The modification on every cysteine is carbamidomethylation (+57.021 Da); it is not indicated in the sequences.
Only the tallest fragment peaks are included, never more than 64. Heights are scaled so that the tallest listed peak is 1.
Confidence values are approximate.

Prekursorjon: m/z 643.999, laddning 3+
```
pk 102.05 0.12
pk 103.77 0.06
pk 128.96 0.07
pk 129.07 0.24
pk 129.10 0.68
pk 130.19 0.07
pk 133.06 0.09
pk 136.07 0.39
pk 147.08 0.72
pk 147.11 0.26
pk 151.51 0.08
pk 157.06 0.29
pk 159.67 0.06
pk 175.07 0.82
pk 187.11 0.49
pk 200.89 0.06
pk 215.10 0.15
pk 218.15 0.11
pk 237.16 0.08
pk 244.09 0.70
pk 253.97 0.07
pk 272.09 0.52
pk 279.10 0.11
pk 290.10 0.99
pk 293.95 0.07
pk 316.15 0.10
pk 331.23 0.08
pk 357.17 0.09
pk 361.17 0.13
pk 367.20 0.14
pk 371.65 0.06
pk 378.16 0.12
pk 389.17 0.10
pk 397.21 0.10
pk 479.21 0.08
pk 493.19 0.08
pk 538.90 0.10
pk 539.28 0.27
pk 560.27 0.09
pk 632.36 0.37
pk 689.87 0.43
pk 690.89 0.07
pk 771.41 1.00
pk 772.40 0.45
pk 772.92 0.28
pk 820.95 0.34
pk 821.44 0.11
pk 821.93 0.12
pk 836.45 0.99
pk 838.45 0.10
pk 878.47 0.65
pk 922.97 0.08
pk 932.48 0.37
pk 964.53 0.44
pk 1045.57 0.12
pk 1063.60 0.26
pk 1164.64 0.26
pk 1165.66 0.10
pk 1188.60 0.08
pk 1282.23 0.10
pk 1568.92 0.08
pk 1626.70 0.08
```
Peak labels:
ion	m/z
y_1 +K	147.11
y_3 +GY	367.20
y_5 +TA	539.28
y_8 +PSI	836.45
y_9 +K	964.53
y_10 +V	1063.60
y_11 +T	1164.64
y_12^2+ +V	632.36
y_13^2+ +D	689.87
y_14^2+ +Y	771.41
y_15^2+ +V	820.95
y_16^2+ +D	878.47
b_2 +SS	175.07
b_3 +D	290.10
b_4 +V	389.17
y_1-18	129.10
b_2-18	157.06
b_3-18	272.09
a_2	147.08
a_4	361.17
int. AG	129.07
int. DV-28	187.11
int. DV	215.10
int. YD	279.10
int. DVY	378.16
int. DVYD	493.19
imm Y	136.07
Sequence: SSDVYDVTVKPSITAGYK
ID confidence: high
Formula: C86H136N20O30
Theoretical neutral mass: 1928.9731 Da
Intensity explained: 71%
Bonds covered: 12 of 17
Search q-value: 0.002
Source protein: Bacillopeptidase F (bpr, P16397)
Taxon: Bacillus subtilis
Order taken from the database: P11-I13, T14-A15, G16-Y17

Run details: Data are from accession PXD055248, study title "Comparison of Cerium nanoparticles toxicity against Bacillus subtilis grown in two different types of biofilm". Species sampled: Bacillus subtilis. The protease here was trypsin. These spectra were measured on Q Exactive.